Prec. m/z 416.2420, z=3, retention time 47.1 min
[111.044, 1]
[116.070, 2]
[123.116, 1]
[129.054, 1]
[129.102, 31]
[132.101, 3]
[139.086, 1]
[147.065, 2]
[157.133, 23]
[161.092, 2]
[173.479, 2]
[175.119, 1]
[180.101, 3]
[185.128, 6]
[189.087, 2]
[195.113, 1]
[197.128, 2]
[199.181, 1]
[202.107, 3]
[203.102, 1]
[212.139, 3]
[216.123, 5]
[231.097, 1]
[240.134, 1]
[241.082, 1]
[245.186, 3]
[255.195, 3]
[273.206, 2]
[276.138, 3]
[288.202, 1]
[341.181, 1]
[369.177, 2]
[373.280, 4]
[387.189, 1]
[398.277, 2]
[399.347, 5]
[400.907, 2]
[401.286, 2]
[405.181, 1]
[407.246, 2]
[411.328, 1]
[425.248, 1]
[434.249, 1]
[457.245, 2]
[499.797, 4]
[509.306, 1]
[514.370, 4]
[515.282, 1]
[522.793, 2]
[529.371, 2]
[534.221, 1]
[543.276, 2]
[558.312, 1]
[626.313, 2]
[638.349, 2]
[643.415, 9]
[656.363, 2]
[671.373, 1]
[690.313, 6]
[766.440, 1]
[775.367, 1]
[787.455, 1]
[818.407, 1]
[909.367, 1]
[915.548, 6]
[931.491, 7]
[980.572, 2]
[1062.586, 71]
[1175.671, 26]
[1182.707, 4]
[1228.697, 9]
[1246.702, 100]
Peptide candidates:
1) ALM[Oxidation]KEEGVKLL 0.99
Modifications: oxidation on M3
Monoisotopic mass: 1245.7003 Da
Error: +3.1 ppm
Cleavages seen: 9 of 10
Measured neutral mass: 1245.704 Da
Residues whose order the peaks leave open: none
Identified fragments:
y1: 132.101
a2: 157.133
b2: 185.128
y2: 245.186
internal KEE-H2O: 369.177
y3: 373.280
internal KEE: 387.189
internal GVKL: 398.277
internal M[Oxidation]KE: 405.181
y9-H2O^2+: 522.793
y5: 529.371
internal M[Oxidation]KEE: 534.221
b10^2+: 558.312
b7: 775.367
y7: 787.455
y8: 915.548
y9: 1062.586
y10: 1175.671
parent: 1246.702

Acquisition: The sample was obtained from Homo sapiens. Experimental condition: run type: fraction series; strain: SK-N-MC expressing HLA-A*02:01; material: cells; health: Ewing sarcoma; treatment: untreated; extract: HLA class I peptides (bb7.2 immunoprecipitation); fraction: 3. These peptides were analyzed without prior protease digestion. The mass spectrometer was Orbitrap Fusion.